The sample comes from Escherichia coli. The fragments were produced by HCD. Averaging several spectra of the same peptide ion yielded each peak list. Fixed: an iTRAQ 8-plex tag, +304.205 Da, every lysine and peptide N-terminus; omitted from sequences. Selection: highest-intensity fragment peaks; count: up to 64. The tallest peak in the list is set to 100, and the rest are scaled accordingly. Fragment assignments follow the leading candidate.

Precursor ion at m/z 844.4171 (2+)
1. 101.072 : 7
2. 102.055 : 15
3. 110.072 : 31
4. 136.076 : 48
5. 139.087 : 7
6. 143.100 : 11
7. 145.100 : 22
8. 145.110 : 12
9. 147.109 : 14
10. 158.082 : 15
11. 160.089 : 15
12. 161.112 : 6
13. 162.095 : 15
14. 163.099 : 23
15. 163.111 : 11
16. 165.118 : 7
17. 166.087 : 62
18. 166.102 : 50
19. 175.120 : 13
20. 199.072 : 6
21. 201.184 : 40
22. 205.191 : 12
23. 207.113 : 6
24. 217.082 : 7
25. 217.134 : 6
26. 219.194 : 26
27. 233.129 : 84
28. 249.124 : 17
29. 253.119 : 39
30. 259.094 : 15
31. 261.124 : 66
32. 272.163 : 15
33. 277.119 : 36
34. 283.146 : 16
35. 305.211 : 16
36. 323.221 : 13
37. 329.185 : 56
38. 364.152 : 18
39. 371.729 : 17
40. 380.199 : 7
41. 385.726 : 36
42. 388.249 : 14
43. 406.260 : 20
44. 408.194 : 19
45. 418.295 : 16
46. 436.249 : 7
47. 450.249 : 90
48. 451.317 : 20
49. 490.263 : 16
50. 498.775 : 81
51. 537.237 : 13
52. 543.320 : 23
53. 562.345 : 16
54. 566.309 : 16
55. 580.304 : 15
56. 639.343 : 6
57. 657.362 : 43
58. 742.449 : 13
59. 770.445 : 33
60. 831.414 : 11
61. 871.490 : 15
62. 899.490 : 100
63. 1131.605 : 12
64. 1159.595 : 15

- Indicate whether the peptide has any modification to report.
  No.

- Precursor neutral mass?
  1686.820 Da, from (m/z − 1.00728) × 2.

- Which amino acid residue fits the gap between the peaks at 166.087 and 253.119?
  For a gap of 87.032, the match is serine (S), with residue mass 87.032.

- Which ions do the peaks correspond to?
  y1 = 166.09; y2 = 253.12; b1 = 406.26; b2 = 543.32; b3 = 657.36; b4 = 770.45; b5 = 899.49; b5^2 = 450.25; b6^2 = 498.78; b7 = 1159.60; b7^2 = 580.30; y3-H2O = 364.15; b6-NH3^2 = 490.26; a4 = 742.45; a5 = 871.49; a7 = 1131.61; int(ES-H2O) = 199.07; int(ES) = 217.08; int(PY-CO) = 233.13; int(FE-CO) = 249.12; int(PY) = 261.12; int(FE) = 277.12; int(PYF) = 408.19; int(EPYF) = 537.24; E immonium = 102.06; H immonium = 110.07; Y immonium = 136.08; intact tag = 305.21

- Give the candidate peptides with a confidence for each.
  THNLEPYFESF
Reliability: 99%

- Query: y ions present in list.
  y1 and y2.